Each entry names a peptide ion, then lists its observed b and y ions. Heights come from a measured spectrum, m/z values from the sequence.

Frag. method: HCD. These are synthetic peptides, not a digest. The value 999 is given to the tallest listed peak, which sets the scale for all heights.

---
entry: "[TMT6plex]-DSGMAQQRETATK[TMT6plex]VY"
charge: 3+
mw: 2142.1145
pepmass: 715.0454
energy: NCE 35
peaks:
- [182.081, 80, "y1"]
- [281.150, 70, "y2"]
- [345.197, 949, "b1"]
- [432.229, 210, "b2"]
- [489.251, 360, "b3"]
- [552.277, 420, "b8++"]
- [598.845, 90, "y8++"]
- [616.798, 180, "b9++"]
- [620.291, 999, "b4"]
- [638.407, 270, "y3"]
- [662.875, 90, "y9++"]
- [667.322, 130, "b10++"]
- [691.328, 879, "b5"]
- [702.841, 90, "b11++"]
- [726.904, 60, "y10++"]
- [739.455, 380, "y4"]
- [753.364, 110, "b12++"]
- [810.492, 340, "y5"]
- [819.387, 549, "b6"]
- [827.943, 30, "y12++"]
- [856.454, 150, "y13++"]
- [899.970, 839, "y14++"]
- [911.540, 320, "y6"]
- [947.445, 130, "b7"]
- [1040.583, 260, "y7"]

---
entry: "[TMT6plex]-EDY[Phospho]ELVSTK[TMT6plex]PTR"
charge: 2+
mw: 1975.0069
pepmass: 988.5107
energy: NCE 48
peaks:
- [175.119, 420, "y1"]
- [276.167, 50, "y2"]
- [359.213, 460, "b1"]
- [373.219, 420, "y3"]
- [474.240, 999, "b2"]
- [717.269, 140, "b3"]
- [730.477, 120, "y4"]
- [831.525, 50, "y5"]
- [846.312, 280, "b4"]
- [918.557, 90, "y6"]
- [959.396, 110, "b5"]
- [1017.625, 40, "y7"]
- [1058.464, 40, "b6"]
- [1130.709, 30, "y8"]

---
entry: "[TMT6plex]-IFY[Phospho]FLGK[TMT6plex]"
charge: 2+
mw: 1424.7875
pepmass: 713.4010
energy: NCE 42
peaks:
- [343.254, 999, "b1"]
- [376.276, 350, "y1"]
- [433.297, 849, "y2"]
- [490.323, 529, "b2"]
- [546.381, 400, "y3"]
- [693.450, 300, "y4"]
- [733.352, 360, "b3"]
- [880.421, 210, "b4"]
- [936.479, 100, "y5"]
- [993.505, 100, "b5"]
- [1050.526, 40, "b6"]
- [1083.548, 160, "y6"]

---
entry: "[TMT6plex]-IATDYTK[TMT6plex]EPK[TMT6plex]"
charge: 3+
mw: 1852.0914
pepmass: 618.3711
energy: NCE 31
peaks:
- [343.254, 370, "b1"]
- [376.276, 100, "y1"]
- [414.291, 150, "b2"]
- [473.328, 799, "y2"]
- [480.318, 130, "y4++"]
- [515.339, 50, "b3"]
- [530.842, 120, "y5++"]
- [602.371, 140, "y3"]
- [626.371, 210, "b7++"]
- [630.366, 999, "b4"]
- [669.887, 110, "y7++"]
- [690.892, 869, "b8++"]
- [720.411, 270, "y8++"]
- [755.930, 919, "y9++"]
- [793.429, 80, "b5"]
- [894.477, 60, "b6"]
- [1380.777, 30, "b8"]

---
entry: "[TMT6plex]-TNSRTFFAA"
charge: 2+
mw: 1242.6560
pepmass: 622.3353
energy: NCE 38
peaks:
- [161.092, 560, "y2"]
- [308.160, 158, "y3"]
- [331.218, 353, "b1"]
- [344.701, 731, "b4++"]
- [395.224, 292, "b5++"]
- [445.261, 256, "b2"]
- [468.759, 463, "b6++"]
- [532.293, 207, "b3"]
- [542.293, 999, "b7++"]
- [577.811, 816, "b8++"]
- [688.394, 49, "b4"]
- [712.378, 73, "y6"]
- [799.410, 122, "y7"]
- [913.453, 256, "y8"]
- [936.510, 73, "b6"]
- [1083.578, 49, "b7"]

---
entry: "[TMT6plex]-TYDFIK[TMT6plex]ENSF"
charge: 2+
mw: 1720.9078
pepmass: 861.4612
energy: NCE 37
peaks:
- [166.086, 10, "y1"]
- [253.118, 10, "y2"]
- [331.218, 240, "b1"]
- [494.281, 120, "b2"]
- [609.308, 999, "b3"]
- [613.863, 210, "b6++"]
- [678.384, 180, "b7++"]
- [735.406, 240, "b8++"]
- [756.377, 470, "b4"]
- [778.922, 100, "b9++"]
- [853.462, 410, "y5"]
- [869.461, 310, "b5"]
- [966.546, 140, "y6"]
- [1113.614, 290, "y7"]
- [1228.641, 90, "y8"]
- [1391.704, 120, "y9"]

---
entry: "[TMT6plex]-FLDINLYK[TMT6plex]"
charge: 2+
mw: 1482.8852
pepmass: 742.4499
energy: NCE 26
peaks:
- [376.276, 430, "y1"]
- [377.239, 300, "b1"]
- [490.323, 220, "b2"]
- [539.339, 280, "y2"]
- [605.350, 999, "b3"]
- [652.423, 130, "y3"]
- [718.434, 230, "b4"]
- [766.466, 310, "y4"]
- [832.477, 190, "b5"]
- [879.550, 859, "y5"]
- [945.561, 220, "b6"]
- [994.577, 280, "y6"]
- [1107.661, 310, "y7"]
- [1108.624, 280, "b7"]

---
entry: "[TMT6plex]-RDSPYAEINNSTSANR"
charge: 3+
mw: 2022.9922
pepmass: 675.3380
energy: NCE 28
peaks:
- [175.119, 107, "y1"]
- [193.639, 12, "b1++"]
- [251.153, 357, "b2++"]
- [289.162, 24, "y2"]
- [294.669, 131, "b3++"]
- [360.199, 48, "y3"]
- [375.180, 12, "y7++"]
- [386.271, 12, "b1"]
- [424.727, 119, "b5++"]
- [432.202, 36, "y8++"]
- [447.231, 119, "y4"]
- [460.245, 190, "b6++"]
- [488.744, 36, "y9++"]
- [501.298, 59, "b2"]
- [524.767, 999, "b7++"]
- [548.279, 190, "y5"]
- [581.309, 630, "b8++"]
- [588.330, 12, "b3"]
- [588.784, 12, "y11++"]
- [635.311, 285, "y6"]
- [638.330, 523, "b9++"]
- [695.352, 297, "b10++"]
- [738.868, 166, "b11++"]
- [749.354, 262, "y7"]
- [789.391, 59, "b12++"]
- [832.908, 36, "b13++"]
- [848.446, 24, "b5"]
- [863.397, 488, "y8"]
- [868.426, 36, "b14++"]
- [919.484, 36, "b6"]
- [925.448, 48, "b15++"]
- [976.481, 131, "y9"]
- [1048.526, 119, "b7"]
- [1105.523, 36, "y10"]
- [1161.610, 24, "b8"]
- [1176.560, 24, "y11"]
- [1523.708, 12, "y14"]

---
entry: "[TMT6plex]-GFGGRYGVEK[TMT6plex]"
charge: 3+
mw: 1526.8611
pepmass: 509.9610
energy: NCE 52
peaks:
- [287.192, 999, "b1"]
- [352.706, 180, "b5++"]
- [376.276, 969, "y1"]
- [434.260, 669, "b2"]
- [462.748, 60, "b7++"]
- [491.282, 649, "b3"]
- [505.318, 639, "y2"]
- [548.303, 490, "b4"]
- [604.387, 110, "y3"]
- [661.408, 300, "y4"]
- [824.472, 100, "y5"]

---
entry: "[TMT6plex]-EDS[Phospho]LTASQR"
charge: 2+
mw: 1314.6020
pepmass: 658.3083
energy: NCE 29
peaks:
- [175.119, 629, "y1"]
- [303.178, 160, "y2"]
- [359.213, 340, "b1"]
- [390.210, 529, "y3"]
- [461.247, 400, "y4"]
- [474.240, 999, "b2"]
- [562.294, 410, "y5"]
- [641.238, 80, "b3"]
- [675.378, 809, "y6"]
- [842.377, 310, "y7"]
- [855.370, 90, "b5"]
- [926.407, 200, "b6"]
- [1141.498, 70, "b8"]

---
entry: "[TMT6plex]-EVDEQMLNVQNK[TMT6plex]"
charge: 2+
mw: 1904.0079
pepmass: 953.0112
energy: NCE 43
peaks:
- [359.213, 849, "b1"]
- [376.276, 320, "y1"]
- [458.281, 250, "b2"]
- [490.319, 300, "y2"]
- [573.308, 999, "b3"]
- [602.339, 20, "y8++"]
- [618.377, 250, "y3"]
- [702.351, 400, "b4"]
- [717.446, 100, "y4"]
- [830.409, 599, "b5"]
- [961.450, 310, "b6"]
- [1074.534, 120, "b7"]
- [1188.577, 140, "b8"]
- [1287.645, 30, "b9"]
- [1332.714, 20, "y9"]

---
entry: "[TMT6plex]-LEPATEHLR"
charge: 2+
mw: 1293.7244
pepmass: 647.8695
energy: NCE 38
peaks:
- [175.119, 999, "y1"]
- [288.203, 120, "y2"]
- [343.254, 390, "b1"]
- [425.262, 360, "y3"]
- [472.297, 729, "b2"]
- [504.272, 420, "b7++"]
- [554.305, 60, "y4"]
- [560.814, 50, "b8++"]
- [726.389, 40, "y6"]
- [741.434, 140, "b5"]
- [823.442, 619, "y7"]
- [870.477, 480, "b6"]
- [952.485, 180, "y8"]
- [1007.536, 80, "b7"]

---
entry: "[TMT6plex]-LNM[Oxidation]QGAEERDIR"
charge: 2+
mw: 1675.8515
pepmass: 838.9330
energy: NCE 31
peaks:
- [175.119, 100, "y1"]
- [288.203, 999, "y2"]
- [343.254, 30, "b1"]
- [403.230, 60, "y3"]
- [457.297, 20, "b2"]
- [559.331, 60, "y4"]
- [688.374, 70, "y5"]
- [695.335, 30, "b10++"]
- [732.391, 20, "b4"]
- [751.877, 20, "b11++"]
- [789.413, 30, "b5"]
- [817.416, 20, "y6"]
- [945.475, 20, "y8"]
- [989.492, 60, "b7"]
- [1073.533, 10, "y9"]
- [1118.535, 30, "b8"]
- [1274.636, 20, "b9"]
- [1389.663, 340, "b10"]
- [1502.747, 20, "b11"]

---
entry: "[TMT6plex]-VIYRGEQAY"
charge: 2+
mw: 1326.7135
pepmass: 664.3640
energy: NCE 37
peaks:
- [182.081, 639, "y1"]
- [253.118, 280, "y2"]
- [329.239, 919, "b1"]
- [381.247, 280, "b4++"]
- [409.758, 70, "b5++"]
- [442.323, 899, "b2"]
- [474.279, 649, "b6++"]
- [538.309, 609, "b7++"]
- [573.827, 310, "b8++"]
- [605.386, 609, "b3"]
- [723.342, 170, "y6"]
- [761.487, 50, "b4"]
- [886.405, 380, "y7"]
- [947.551, 210, "b6"]
- [999.489, 999, "y8"]
- [1075.610, 90, "b7"]
- [1146.647, 40, "b8"]